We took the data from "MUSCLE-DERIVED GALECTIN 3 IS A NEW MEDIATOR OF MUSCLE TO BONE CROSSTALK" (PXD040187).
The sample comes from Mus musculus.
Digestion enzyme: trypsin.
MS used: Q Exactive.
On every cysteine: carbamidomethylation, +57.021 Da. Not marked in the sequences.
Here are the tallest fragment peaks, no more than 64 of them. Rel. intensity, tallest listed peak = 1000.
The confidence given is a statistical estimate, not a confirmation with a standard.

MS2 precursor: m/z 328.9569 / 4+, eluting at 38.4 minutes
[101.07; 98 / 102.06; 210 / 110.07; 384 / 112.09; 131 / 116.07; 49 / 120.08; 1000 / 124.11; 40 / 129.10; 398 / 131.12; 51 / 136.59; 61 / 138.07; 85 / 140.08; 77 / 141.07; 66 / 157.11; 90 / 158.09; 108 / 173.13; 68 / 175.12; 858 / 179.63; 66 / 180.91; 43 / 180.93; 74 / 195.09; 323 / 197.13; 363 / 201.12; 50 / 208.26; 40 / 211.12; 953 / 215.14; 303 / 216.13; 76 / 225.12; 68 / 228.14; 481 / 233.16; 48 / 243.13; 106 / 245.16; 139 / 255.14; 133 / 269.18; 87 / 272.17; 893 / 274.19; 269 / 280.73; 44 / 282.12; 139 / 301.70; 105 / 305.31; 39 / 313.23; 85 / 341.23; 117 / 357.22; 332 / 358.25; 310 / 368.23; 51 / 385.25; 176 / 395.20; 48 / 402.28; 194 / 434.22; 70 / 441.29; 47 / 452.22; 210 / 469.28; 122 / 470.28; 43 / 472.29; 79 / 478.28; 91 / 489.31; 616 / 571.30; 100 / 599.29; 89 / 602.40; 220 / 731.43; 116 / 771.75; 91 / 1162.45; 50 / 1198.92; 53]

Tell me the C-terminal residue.
R = arginine.

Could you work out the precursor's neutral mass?
From (m/z − 1.00728) × 4 we get 1311.798 Da.

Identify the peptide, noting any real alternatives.
ARLQLELSKVR, probability 99%

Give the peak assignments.
y_1 at 175.12 | y_2 at 274.19 | y_3 at 402.28 | y_4 at 489.31 | y_4^2 at 245.16 | y_5 at 602.40 | y_5^2 at 301.70 | y_6 at 731.43 | b_2 at 228.14 | b_3 at 341.23 | b_4 at 469.28 | y_1-H2O at 157.11 | y_1-NH3 at 158.09 | y_3-NH3 at 385.25 | y_6-H2O^2 at 357.22 | y_8-NH3^2 at 478.28 | b_2-NH3 at 211.12 | a_3 at 313.23 | int. LS-CO at 173.13 | int. LS at 201.12 | int. LE-CO at 215.14 | int. SK at 216.13 | int. LE-H2O at 225.12 | int. LE at 243.13 | imm. Q at 101.07 | imm. E at 102.06 | imm. R-NH3 at 112.09
Likely interfering peptide: HGSLGFLPR (3+, m/z 328.52): b_2 at 195.09 | y_2 at 272.17 | b_3 at 282.12 | b_4 at 395.20 | b_5 at 452.22 | b_6 at 599.29